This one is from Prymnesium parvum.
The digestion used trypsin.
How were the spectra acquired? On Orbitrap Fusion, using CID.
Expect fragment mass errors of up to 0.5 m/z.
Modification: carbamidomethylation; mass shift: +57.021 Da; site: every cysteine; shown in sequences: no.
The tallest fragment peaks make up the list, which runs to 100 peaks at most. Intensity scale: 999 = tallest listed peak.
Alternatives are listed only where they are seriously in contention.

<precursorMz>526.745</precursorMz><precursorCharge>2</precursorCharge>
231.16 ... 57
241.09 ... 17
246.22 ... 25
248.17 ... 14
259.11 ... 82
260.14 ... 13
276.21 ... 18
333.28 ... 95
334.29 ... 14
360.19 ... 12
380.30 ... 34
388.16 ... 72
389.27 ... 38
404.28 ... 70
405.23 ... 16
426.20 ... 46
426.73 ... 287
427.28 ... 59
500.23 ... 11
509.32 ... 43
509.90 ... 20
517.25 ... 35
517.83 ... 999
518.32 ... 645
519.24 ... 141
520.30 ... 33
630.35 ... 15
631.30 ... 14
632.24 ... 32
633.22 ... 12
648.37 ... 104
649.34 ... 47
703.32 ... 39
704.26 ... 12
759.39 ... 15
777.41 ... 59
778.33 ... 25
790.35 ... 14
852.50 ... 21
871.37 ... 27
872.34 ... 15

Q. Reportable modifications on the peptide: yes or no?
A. No, nothing to report.

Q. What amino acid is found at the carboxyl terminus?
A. K, that is, lysine.

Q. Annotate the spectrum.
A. 246.22 -> y2 +VK, 333.28 -> y3 +S, 404.28 -> y4 +A, 648.37 -> y6 +ED, 777.41 -> y7 +E, 259.11 -> b2-NH3, 388.16 -> b3-NH3, 517.25 -> b4-NH3, 632.24 -> b5-NH3, 703.32 -> b6-NH3, 517.83 -> precursor-H2O++, 633.22 -> b5-NH3 isotope, 704.26 -> b6-NH3 isotope, 778.33 -> y7 isotope

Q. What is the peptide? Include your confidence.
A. {"QFEEDASVK": "confident, 99%"}

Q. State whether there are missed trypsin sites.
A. No, none.

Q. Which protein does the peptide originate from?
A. Small ribosomal subunit protein uS10 domain-containing protein (AB1Y20_010731, A0AB34ITM2), residues 18 to 26.